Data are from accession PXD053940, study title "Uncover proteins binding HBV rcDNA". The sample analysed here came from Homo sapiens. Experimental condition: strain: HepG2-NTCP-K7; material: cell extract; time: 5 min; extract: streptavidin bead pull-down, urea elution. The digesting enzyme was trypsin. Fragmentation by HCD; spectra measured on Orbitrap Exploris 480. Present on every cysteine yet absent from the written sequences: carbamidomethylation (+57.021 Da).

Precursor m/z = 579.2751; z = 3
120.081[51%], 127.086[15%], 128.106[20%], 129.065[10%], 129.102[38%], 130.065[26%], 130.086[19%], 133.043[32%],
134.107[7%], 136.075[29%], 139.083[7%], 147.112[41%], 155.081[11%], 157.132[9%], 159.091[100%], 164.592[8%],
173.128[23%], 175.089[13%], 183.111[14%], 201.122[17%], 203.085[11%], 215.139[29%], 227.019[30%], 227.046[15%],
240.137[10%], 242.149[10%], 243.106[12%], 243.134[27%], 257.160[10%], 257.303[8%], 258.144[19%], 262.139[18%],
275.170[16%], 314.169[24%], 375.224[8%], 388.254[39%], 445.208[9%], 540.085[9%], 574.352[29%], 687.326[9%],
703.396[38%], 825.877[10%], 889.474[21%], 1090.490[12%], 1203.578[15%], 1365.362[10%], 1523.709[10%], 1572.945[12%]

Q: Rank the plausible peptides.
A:
1. LEAMNQCWESVLQK 99%

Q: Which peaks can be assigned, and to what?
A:
  129.102 y1-18
  130.086 y1-17
  133.043 imm C(cam)
  147.112 y1
  159.091 imm W
  175.089 int(AM-28)
  203.085 int(AM)
  215.139 a2
  242.149 int(LQ)
  243.106 int(NQ)
  243.134 b2
  257.160 y2-18
  258.144 y2-17
  275.170 y2
  314.169 b3
  388.254 y3
  445.208 b4
  574.352 y5
  703.396 y6
  889.474 y7

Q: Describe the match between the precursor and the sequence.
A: Computed m/z 579.2763, giving -2.0 ppm error.

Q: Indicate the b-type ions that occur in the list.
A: b2, b3 and b4.